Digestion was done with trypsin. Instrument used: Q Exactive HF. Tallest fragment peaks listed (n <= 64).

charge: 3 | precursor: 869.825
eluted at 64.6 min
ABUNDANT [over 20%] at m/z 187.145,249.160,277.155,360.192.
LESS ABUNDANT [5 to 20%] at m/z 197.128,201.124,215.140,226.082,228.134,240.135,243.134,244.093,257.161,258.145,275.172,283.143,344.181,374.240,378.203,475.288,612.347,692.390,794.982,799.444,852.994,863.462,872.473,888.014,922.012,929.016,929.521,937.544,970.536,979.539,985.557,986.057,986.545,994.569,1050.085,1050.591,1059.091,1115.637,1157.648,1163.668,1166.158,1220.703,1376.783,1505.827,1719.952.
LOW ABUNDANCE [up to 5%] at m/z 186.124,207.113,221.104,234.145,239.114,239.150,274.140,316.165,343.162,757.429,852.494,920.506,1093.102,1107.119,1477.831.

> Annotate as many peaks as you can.
275.17 y2, 374.24 y3, 475.29 y4, 612.35 y5, 1220.70 y11, 794.98 y14^2, 852.49 y15^2, 888.01 y16^2, 937.54 y17^2, 994.57 y18^2, 1059.09 y19^2, 1115.64 y20^2, 1166.16 y21^2, 277.16 b2, 378.20 b3, 257.16 y2-H2O, 258.15 y2-NH3, 985.56 y18-H2O^2, 986.06 y18-NH3^2, 1050.09 y19-H2O^2, 1107.12 y20-NH3^2, 1157.65 y21-NH3^2, 360.19 b3-H2O, 249.16 a2, 187.15 LT-CO internal, 197.13 LT-H2O internal, 201.12 TV internal, 215.14 LT internal, 221.10 HT-H2O internal, 226.08 EN-H2O internal, 228.13 VQ internal, 239.11 HT internal, 243.13 LE internal, 244.09 EN internal, 343.16 ENV internal, 344.18 TLE internal, 852.99 y15^2 isotope, 1050.59 y19-H2O^2 isotope

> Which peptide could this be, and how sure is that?
- YLTLENVADLVRPSPLTLHTVQK	0.99

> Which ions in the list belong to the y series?
y2, y3, y4, y5, y11, y14, y15, y16, y17, y18, y19, y20 and y21.

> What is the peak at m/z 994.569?
The peak at m/z 994.569 is the ion y18^2, which here means the last 18 residues (NVADLVRPSPLTLHTVQK), charge 2+.